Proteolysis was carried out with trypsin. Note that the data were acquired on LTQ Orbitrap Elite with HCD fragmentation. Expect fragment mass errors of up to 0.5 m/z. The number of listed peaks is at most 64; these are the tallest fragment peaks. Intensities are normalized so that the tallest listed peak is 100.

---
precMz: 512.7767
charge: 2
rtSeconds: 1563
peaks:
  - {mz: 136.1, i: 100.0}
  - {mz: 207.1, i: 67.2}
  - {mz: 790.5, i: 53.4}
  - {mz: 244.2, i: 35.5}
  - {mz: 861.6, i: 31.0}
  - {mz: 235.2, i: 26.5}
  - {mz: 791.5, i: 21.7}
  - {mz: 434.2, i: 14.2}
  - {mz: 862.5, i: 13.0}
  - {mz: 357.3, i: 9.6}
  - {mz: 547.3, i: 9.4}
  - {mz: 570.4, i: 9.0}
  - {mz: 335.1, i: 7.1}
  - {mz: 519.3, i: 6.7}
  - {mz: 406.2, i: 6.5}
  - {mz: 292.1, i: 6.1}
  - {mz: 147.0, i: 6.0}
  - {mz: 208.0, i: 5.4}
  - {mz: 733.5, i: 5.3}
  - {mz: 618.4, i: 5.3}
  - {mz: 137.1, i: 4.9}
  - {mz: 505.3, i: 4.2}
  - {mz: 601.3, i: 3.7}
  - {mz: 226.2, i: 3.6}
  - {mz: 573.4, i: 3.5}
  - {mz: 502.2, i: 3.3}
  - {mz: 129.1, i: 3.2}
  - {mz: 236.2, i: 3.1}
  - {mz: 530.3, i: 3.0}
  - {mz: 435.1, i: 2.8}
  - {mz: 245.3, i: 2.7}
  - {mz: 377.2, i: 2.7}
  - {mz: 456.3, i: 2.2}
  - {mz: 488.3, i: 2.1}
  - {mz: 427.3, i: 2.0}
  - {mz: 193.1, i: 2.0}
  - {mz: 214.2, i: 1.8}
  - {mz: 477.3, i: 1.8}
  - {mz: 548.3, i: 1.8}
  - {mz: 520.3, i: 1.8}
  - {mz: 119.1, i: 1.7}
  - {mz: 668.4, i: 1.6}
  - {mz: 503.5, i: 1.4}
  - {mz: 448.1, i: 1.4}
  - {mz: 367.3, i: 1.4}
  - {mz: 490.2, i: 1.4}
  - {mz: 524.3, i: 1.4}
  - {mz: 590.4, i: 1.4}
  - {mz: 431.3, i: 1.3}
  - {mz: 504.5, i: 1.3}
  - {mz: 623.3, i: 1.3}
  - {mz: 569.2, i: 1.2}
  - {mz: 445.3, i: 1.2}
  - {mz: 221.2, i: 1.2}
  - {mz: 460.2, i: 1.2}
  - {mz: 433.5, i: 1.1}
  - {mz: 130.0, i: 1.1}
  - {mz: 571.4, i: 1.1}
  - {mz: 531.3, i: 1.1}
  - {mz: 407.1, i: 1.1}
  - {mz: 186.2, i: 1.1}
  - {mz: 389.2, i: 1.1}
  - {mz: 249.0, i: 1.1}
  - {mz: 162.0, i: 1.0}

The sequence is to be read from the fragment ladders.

The precursor at m/z 512.7767, charge 2+, has a neutral mass of 1023.539 Da.

Start at 19.018 (water plus a proton) and follow the y series from the C-terminus:
y1 147.0: +128.0 = K/Q
y2 244.2: +97.2 = P
y3 357.3: +113.1 = L/I
y4 456.3: +99.0 = V
y5 570.4: +114.1 = N
y6 733.5: +163.1 = Y
y7 790.5: +57.0 = G
y8 861.6: +71.1 = A
Delta mass, final y ion to intact peptide (MH+): 162.9 = Y

b series, read from the N-terminus, beginning at a proton (1.007):
b ion 235.2: +234.2 = residues not identified by this step
b ion 292.1: +56.9 = G

For the matched peptide, YAGYNVLPK, the calculated mass is 1023.539 Da. Note that the steps do not separate L from I or K from Q.

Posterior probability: 0.99
Peak identities: 147.0 = y1, 244.2 = y2, 357.3 = y3, 456.3 = y4, 570.4 = y5, 733.5 = y6, 790.5 = y7, 861.6 = y8, 235.2 = b2, 292.1 = b3, 129.1 = y1-H2O, 226.2 = y2-H2O, 207.1 = a2, 427.3 = a4, 571.4 = y5+i, 791.5 = y7+i, 862.5 = y8+i